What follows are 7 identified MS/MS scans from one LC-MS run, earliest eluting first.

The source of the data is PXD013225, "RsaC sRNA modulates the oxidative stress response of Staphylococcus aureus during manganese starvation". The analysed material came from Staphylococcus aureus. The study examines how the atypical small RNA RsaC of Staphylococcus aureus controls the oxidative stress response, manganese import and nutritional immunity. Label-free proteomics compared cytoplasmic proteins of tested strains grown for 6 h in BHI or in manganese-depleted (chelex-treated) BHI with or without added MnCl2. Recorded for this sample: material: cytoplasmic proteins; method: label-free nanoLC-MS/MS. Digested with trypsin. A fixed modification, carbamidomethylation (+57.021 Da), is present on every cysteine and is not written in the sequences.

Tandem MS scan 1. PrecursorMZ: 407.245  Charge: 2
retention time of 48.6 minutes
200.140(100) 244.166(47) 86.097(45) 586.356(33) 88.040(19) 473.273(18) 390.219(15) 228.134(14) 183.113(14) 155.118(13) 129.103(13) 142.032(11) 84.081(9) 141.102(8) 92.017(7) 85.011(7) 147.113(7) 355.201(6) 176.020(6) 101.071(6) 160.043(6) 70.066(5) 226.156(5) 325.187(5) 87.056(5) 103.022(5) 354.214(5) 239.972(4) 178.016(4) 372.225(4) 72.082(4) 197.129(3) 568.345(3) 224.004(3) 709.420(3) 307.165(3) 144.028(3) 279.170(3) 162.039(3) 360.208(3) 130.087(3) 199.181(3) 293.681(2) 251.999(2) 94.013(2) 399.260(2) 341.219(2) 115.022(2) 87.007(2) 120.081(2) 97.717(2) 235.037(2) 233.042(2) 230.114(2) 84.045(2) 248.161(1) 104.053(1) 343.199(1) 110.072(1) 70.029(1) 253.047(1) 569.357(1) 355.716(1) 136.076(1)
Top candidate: NILTQPK
How sure: high
Calculated monoisotopic mass: 812.4756 Da
Stretches of unproven order: N1-I2
Marked peaks: 147.113: y1 | 244.166: y2 | 372.225: y3 | 473.273: y4 | 586.356: y5 | 293.681: y5 2+ | 228.134: b2 | 341.219: b3 | 129.103: y1-H2O | 130.087: y1-NH3 | 226.156: y2-H2O | 354.214: y3-H2O | 355.201: y3-NH3 | 568.345: y5-H2O | 87.056: a1 | 200.140: a2 | 230.114: int(TQ) | 325.187: int(LTQ-H2O) | 343.199: int(LTQ) | 70.066: imm(P) | 84.045: imm(Q-NH3) | 84.081: imm(K-NH3) | 86.097: imm(L/I) | 101.071: imm(Q)

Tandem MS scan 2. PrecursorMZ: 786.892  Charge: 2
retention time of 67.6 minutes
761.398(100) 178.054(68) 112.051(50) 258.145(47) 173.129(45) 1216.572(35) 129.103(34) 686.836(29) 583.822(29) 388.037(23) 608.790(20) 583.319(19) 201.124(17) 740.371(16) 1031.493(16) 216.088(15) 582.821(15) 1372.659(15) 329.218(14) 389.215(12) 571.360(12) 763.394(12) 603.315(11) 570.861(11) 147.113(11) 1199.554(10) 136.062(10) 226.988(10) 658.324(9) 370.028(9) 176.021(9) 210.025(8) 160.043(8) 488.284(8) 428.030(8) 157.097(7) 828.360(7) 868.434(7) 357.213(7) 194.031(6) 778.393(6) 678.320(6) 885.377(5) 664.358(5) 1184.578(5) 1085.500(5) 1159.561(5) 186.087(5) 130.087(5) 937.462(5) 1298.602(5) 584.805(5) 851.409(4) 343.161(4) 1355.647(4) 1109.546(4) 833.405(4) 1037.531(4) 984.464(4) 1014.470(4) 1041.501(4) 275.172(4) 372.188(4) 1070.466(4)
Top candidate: SIGVGQYQHDVNQK
How sure: high
Calculated monoisotopic mass: 1571.7692 Da
Stretches of unproven order: S1-I2
Marked peaks: 147.113: y1 | 275.172: y2 | 389.215: y3 | 488.284: y4 | 603.315: y5 | 740.371: y6 | 868.434: y7 | 1031.493: y8 | 1159.561: y9 | 1216.572: y10 | 608.790: y10 2+ | 658.324: y11 2+ | 1372.659: y12 | 686.836: y12 2+ | 201.124: b2 | 258.145: b3 | 357.213: b4 | 1085.500: b10 | 1184.578: b11 | 1298.602: b12 | 129.103: y1-H2O | 130.087: y1-NH3 | 372.188: y3-NH3 | 851.409: y7-NH3 | 1014.470: y8-NH3 | 1199.554: y10-NH3 | 1355.647: y12-NH3 | 678.320: y12-NH3 2+ | 173.129: a2 | 329.218: a4 | 157.097: int(GV) | 186.087: int(GQ)

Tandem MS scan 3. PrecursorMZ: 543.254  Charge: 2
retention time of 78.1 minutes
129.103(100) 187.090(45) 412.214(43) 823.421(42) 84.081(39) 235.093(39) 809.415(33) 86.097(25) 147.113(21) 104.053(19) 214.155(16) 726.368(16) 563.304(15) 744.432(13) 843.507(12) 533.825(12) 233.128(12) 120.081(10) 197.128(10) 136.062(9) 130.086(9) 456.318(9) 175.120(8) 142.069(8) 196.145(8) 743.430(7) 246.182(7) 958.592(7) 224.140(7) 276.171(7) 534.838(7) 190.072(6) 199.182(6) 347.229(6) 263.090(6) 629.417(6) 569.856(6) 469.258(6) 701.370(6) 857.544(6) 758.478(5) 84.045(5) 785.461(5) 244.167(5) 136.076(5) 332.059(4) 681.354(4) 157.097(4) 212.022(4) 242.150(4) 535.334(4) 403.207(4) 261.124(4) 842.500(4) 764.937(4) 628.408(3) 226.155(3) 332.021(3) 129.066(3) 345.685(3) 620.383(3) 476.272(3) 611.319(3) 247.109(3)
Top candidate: MMPYSESLK
How sure: high
Calculated monoisotopic mass: 1084.4933 Da
Stretches of unproven order: S7-L8
Marked peaks: 147.113: y1 | 347.229: y3 | 476.272: y4 | 563.304: y5 | 726.368: y6 | 823.421: y7 | 412.214: y7 2+ | 263.090: b2 | 129.103: y1-H2O | 130.086: y1-NH3 | 403.207: y7-H2O 2+ | 235.093: a2 | 84.045: imm(E-H2O) | 84.081: imm(K-NH3) | 86.097: imm(L/I) | 104.053: imm(M) | 136.076: imm(Y)
Probable second peptide in the scan: QLVDATPIVK (2+), giving 242.150: b2 | 246.182: y2 | 456.318: y4 | 628.408: y6 | 743.430: y7 | 842.500: y8

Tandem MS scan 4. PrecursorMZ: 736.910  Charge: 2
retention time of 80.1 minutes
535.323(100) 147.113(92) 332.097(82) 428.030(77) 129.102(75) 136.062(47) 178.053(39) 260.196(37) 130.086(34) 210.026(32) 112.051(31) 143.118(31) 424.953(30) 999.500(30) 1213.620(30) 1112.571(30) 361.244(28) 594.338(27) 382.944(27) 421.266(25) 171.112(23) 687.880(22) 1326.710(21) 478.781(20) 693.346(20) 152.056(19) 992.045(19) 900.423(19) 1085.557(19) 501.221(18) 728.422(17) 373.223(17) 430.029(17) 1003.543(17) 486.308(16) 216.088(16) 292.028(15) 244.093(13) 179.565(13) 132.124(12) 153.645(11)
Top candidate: VADNSGAREVLTIK
How sure: high
Calculated monoisotopic mass: 1471.7995 Da
Stretches of unproven order: V1-A2, N4-E9
Marked peaks: 147.113: y1 | 260.196: y2 | 361.244: y3 | 594.338: y11 2+ | 171.112: b2 | 900.423: b9 | 999.500: b10 | 1112.571: b11 | 1213.620: b12 | 1326.710: b13 | 129.102: y1-H2O | 130.086: y1-NH3 | 421.266: y7-NH3 2+ | 143.118: a2

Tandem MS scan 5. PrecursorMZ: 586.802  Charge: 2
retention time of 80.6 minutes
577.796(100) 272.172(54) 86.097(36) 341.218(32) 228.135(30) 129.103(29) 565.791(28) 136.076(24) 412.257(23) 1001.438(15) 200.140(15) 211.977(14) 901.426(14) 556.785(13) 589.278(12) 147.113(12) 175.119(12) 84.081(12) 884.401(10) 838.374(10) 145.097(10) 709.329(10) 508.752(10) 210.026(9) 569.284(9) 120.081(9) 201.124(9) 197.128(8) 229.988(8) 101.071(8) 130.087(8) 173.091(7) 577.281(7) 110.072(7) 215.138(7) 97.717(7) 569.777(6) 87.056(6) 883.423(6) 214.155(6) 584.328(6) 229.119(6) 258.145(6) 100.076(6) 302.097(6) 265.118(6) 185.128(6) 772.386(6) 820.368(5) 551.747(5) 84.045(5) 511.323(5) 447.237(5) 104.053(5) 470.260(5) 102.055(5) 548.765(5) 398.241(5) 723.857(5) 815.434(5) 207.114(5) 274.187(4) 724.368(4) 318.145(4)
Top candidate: RGRVDGMEPR
How sure: high
Calculated monoisotopic mass: 1171.5880 Da
Stretches of unproven order: G2-D5, G6-M7
Marked peaks: 175.119: y1 | 272.172: y2 | 589.278: y5 | 508.752: y9 2+ | 584.328: b5 | 772.386: b7 | 901.426: b8 | 883.423: b8-H2O | 884.401: b8-NH3 | 577.796: precursor-H2O 2+ | 84.045: imm(E-H2O) | 102.055: imm(E) | 104.053: imm(M)

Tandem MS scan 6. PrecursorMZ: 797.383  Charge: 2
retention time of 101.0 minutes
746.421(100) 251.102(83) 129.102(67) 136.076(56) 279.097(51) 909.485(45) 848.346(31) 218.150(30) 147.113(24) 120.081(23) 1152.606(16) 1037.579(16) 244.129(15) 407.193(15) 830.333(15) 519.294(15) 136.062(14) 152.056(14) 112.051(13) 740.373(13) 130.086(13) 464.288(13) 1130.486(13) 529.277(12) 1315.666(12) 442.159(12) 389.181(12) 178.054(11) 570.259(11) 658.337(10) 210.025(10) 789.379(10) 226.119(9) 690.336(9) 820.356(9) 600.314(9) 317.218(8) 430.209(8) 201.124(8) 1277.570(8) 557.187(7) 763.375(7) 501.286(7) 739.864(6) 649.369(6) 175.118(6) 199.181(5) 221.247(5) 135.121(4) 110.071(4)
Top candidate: DYYDKYPGQFVAK
How sure: high
Calculated monoisotopic mass: 1592.7511 Da
Stretches of unproven order: G8-Q9
Marked peaks: 147.113: y1 | 218.150: y2 | 317.218: y3 | 464.288: y4 | 649.369: y6 | 746.421: y7 | 909.485: y8 | 1037.579: y9 | 519.294: y9 2+ | 1152.606: y10 | 1315.666: y11 | 658.337: y11 2+ | 739.864: y12 2+ | 279.097: b2 | 442.159: b3 | 557.187: b4 | 848.346: b6 | 1130.486: b9 | 129.102: y1-H2O | 130.086: y1-NH3 | 201.124: y2-NH3 | 830.333: b6-H2O | 251.102: a2 | 820.356: a6 | 244.129: int(DK) | 407.193: int(YDK) | 430.209: int(PGQF) | 529.277: int(PGQFV) | 570.259: int(YYDK) | 600.314: int(PGQFVA) | 120.081: imm(F) | 136.076: imm(Y)

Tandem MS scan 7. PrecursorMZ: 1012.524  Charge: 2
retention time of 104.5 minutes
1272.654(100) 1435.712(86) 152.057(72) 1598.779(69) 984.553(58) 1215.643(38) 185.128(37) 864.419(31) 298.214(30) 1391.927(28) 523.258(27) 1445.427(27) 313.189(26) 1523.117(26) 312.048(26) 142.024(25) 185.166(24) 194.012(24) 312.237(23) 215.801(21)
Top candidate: IAIQYYGSGSPENVEKIR
How sure: fairly high
Calculated monoisotopic mass: 2023.0375 Da
Stretches of unproven order: I1-A2, S8-S10, P11-R18
Marked peaks: 984.553: y8 | 1215.643: y11 | 1272.654: y12 | 1435.712: y13 | 1598.779: y14 | 185.128: b2 | 298.214: b3 | 313.189: int(AIQ)